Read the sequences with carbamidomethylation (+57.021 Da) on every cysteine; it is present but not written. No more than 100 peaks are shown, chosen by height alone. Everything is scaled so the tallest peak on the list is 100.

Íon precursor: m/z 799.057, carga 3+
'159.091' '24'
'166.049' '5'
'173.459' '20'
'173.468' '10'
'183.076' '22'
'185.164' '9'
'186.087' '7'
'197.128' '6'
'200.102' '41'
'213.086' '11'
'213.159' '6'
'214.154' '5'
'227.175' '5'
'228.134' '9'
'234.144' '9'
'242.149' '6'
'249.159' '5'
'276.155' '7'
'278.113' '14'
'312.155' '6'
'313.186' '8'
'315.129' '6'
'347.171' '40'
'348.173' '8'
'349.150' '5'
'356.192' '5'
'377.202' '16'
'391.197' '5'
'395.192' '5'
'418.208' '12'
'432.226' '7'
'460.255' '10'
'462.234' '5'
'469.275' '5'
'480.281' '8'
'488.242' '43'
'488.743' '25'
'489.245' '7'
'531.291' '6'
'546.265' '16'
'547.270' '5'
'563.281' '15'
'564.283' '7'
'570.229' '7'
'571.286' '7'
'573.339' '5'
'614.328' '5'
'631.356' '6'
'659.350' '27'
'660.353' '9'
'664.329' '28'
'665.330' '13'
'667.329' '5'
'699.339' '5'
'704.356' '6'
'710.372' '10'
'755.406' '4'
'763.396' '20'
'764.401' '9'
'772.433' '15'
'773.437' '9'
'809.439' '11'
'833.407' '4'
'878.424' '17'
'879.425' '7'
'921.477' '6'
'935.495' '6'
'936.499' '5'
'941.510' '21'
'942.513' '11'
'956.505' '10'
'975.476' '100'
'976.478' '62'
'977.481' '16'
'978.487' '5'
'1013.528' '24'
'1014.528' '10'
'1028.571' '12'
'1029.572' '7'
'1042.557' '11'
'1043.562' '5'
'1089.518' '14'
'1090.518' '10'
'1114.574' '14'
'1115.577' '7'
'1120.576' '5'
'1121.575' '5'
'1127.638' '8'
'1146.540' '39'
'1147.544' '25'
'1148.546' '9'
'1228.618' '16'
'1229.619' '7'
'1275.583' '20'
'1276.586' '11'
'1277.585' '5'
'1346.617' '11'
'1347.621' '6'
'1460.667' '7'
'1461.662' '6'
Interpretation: no reliable match
Neutral mass: 2394.149 Da

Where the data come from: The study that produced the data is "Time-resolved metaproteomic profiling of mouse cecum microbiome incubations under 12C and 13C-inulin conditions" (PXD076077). Enzyme: trypsin. Spectra were acquired by HCD fragmentation; the instrument was Orbitrap Fusion.